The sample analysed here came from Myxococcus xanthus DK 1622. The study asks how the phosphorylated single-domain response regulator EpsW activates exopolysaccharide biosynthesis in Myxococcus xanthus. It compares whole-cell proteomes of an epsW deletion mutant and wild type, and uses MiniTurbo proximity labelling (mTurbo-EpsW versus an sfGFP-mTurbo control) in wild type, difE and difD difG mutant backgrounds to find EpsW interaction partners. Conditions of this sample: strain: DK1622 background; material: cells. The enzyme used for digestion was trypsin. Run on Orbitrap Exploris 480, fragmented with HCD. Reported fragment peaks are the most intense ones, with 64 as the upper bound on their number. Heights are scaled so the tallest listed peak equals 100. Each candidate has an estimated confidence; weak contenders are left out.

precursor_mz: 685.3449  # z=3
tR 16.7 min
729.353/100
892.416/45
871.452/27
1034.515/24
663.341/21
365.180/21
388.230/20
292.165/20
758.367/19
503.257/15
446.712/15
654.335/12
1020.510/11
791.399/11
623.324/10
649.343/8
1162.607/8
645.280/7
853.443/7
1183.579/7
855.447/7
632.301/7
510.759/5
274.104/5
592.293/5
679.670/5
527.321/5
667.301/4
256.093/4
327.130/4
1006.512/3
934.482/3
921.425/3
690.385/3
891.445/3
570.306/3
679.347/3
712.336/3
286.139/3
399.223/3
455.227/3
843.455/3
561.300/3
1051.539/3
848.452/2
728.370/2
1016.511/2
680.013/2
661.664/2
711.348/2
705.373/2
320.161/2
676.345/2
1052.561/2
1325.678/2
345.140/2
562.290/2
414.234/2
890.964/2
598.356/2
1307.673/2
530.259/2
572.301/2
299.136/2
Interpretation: ADSAKGDIIYKYPEN[Deamidated]NVR
Reliability: 0.95
Elemental formula: C90H140N24O31
Explained intensity: 88%
Bond coverage: 15 of 17
Precursor neutral mass: 2053.013 Da
Order taken from the database: N16-R18
Peak labels:
ion	m/z
y6	729.353
y7	892.416
b9	871.452
b10	1034.515
b12²⁺	663.341
y6²⁺	365.180
y3	388.230
internal-YK	292.165
b8	758.367
y4	503.257
y7²⁺	446.712
b12-H2O²⁺	654.335
y8	1020.510
y13²⁺	791.399
y16³⁺	623.324
b11	1162.607
b7	645.280
b9-H2O	853.443
y9	1183.579
y14²⁺	855.447
y5	632.301
y8²⁺	510.759
b3	274.104
y9²⁺	592.293
prec-NH3³⁺	679.670
b3-H2O	256.093
b4-H2O	327.130
y16²⁺	934.482
prec-H2O³⁺	679.347
internal-GDI	286.139
internal-GDII	399.223
b5-H2O	455.227
a9	843.455
b10-H2O	1016.511
y17³⁺	661.664
y6-H2O	711.348
y11²⁺	705.373
b12	1325.678
b4	345.140
internal-KGDI	414.234
y15²⁺	890.964
b12-H2O	1307.673
b6	530.259